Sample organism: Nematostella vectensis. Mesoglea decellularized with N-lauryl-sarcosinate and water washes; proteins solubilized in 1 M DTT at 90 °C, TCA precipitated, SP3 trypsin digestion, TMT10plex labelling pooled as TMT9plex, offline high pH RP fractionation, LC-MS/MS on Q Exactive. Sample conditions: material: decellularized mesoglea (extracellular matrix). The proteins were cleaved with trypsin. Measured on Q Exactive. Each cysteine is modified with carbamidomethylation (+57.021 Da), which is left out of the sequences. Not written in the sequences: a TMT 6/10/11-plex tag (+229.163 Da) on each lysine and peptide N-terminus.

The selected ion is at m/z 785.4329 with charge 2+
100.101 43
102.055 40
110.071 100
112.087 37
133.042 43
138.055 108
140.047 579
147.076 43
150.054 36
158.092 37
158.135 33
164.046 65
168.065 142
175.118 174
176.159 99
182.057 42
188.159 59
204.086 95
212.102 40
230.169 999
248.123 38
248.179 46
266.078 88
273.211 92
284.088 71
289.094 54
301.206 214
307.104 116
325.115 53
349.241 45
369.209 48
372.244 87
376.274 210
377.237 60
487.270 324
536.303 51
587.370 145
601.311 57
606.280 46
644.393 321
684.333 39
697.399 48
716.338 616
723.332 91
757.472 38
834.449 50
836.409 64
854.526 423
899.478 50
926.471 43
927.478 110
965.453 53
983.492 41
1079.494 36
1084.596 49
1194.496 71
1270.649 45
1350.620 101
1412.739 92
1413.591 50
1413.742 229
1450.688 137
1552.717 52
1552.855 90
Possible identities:
  AADNDPIGPNK (prob. 99%)
Modified residues: only the fixed ones
Chemical formula: C62[13C]8H114N16[15N]2O22
Calculated mass: 1568.8564 Da
Precursor error: -3.3 ppm
Bond coverage: 9 of 10
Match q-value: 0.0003
Measured neutral mass: 1568.851 Da
Residues the ladder does not order: P9-N10
Fragment assignments:
376.274: y(1)+ +K
587.370: y(3)+ +PN
644.393: y(4)+ +G
757.472: y(5)+ +I
854.526: y(6)+ +P
301.206: b(1)+ +A
372.244: b(2)+ +A
487.270: b(3)+ +D
601.311: b(4)+ +N
716.338: b(5)+ +D
926.471: b(7)+ +PI
983.492: b(8)+ +G
273.211: a(1)+
230.169: cleaved tag